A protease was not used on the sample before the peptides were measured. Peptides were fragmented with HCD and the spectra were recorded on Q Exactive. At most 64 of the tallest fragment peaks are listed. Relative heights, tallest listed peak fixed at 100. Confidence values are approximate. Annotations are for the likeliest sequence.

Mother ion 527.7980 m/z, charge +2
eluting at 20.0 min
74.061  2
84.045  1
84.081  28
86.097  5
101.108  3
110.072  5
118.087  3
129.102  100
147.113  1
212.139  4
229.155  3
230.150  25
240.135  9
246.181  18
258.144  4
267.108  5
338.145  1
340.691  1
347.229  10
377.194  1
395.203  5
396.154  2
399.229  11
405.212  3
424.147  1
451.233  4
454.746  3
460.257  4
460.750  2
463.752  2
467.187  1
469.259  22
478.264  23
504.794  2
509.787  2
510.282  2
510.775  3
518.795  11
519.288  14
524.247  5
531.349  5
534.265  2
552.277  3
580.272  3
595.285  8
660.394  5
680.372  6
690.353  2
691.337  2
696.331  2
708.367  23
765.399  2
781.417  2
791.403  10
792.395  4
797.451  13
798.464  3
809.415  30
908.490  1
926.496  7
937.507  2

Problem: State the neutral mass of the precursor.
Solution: Mass (neutral) 1053.581 Da, computed as (m/z − 1.00728) × 2.

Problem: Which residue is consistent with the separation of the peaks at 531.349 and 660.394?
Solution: Peak-to-peak difference 129.045; matches glutamate (E), residue mass 129.043.

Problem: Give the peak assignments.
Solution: 74.061 [imm. T]; 84.045 [imm. E-H2O]; 84.081 [imm. K-NH3]; 86.097 [imm. L/I]; 101.108 [a1+]; 110.072 [imm. H]; 118.087 [y1+]; 229.155 [y2-NH3+]; 230.150 [a2+]; 240.135 [b2-H2O+]; 246.181 [y2+]; 258.144 [b2+]; 267.108 [EH internal]; 338.145 [HEA internal]; 347.229 [y3+]; 377.194 [b3-H2O+]; 395.203 [b3+]; 396.154 [EHE internal]; 399.229 [y7++]; 405.212 [b7++]; 451.233 [HEAI internal]; 454.746 [y8-H2O++]; 460.257 [b8-H2O++]; 460.750 [b8-NH3++]; 463.752 [y8++]; 467.187 [EHEA internal]; 469.259 [b8++]; 518.795 [prec-H2O++]; 519.288 [prec-NH3++]; 524.247 [b4+]; 531.349 [y5+]; 595.285 [b5+]; 660.394 [y6+]; 680.372 [a6+]; 690.353 [b6-H2O+]; 691.337 [b6-NH3+]; 708.367 [b6+]; 781.417 [a7+]; 791.403 [b7-H2O+]; 792.395 [b7-NH3+]; 797.451 [y7+]; 809.415 [b7+]; 908.490 [y8-H2O+]; 926.496 [y8+]; 937.507 [b8+]

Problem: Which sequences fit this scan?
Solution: KEHEAITKV (0.99)